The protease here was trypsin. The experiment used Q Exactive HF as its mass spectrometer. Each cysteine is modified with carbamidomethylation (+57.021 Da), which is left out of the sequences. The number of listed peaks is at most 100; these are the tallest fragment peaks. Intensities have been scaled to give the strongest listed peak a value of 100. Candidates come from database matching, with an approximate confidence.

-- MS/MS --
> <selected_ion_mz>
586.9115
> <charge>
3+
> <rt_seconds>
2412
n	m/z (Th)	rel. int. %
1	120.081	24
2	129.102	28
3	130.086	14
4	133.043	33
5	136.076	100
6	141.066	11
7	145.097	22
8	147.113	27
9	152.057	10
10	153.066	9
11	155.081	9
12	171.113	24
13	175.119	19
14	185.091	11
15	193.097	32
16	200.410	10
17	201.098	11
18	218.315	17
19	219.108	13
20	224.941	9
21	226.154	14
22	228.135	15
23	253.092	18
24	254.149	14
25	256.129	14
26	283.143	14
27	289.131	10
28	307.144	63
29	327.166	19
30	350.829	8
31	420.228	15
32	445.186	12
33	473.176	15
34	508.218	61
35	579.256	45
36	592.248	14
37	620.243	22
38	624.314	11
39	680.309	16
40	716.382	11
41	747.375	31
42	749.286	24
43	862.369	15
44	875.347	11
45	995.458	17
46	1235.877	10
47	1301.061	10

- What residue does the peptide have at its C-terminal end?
  Lysine, written K.

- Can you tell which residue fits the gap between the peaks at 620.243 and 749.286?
  Observed difference: 129.043. Matching residue: glutamate (E). Residue mass: 129.043.

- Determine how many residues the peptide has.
  Length: 16 residues.

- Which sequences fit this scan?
  GYDHFELGCTAGGSCK
Probability: 0.99
Next best: none

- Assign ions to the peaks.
  120.081,Imm-F
129.102,y1-H2O+
130.086,y1-NH3+
133.043,Imm-C(cam)
136.076,Imm-Y
147.113,y1+
171.113,int(LG)
193.097,a2+
253.092,int(DH)
289.131,y2-H2O+
307.144,y2+
473.176,b4+
508.218,y5+
579.256,y6+
592.248,a5+
620.243,b5+
680.309,y7+
749.286,b6+
862.369,b7+

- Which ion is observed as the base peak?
  Peak m/z 136.076 -> Imm-Y: the immonium ion of tyrosine.